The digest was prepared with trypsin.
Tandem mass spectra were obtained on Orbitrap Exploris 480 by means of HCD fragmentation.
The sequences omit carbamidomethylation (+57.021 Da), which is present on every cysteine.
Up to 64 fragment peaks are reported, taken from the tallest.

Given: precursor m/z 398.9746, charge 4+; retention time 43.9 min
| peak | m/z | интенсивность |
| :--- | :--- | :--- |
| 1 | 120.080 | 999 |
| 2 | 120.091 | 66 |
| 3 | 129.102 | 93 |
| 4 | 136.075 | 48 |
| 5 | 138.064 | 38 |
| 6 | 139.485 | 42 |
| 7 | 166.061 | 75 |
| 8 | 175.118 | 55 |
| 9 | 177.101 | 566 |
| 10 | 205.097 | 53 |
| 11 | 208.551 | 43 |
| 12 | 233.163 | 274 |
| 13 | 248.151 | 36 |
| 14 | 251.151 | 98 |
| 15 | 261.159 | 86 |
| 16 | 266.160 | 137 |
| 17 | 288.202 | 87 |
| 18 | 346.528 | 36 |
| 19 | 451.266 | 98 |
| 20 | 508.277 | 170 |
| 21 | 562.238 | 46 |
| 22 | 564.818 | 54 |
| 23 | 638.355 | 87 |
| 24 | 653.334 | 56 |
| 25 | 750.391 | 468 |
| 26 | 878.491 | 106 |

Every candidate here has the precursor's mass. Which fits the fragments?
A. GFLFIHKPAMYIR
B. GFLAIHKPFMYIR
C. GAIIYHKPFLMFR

Answer: A

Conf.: 0.99
Ion assignments: y1 +R 175.118, y2 +I 288.202, y3 +Y 451.266, y5 +AM 653.334, y6 +P 750.391, y7 +K 878.491, y8^2 +H 508.277, y9^2 +I 564.818, y10^2 +F 638.355, b2 +GF 205.097, a2 177.101, internal-FL-CO 233.163, internal-IH 251.151, internal-FL 261.159, internal-HK 266.160, immonium F 120.080, immonium Y 136.075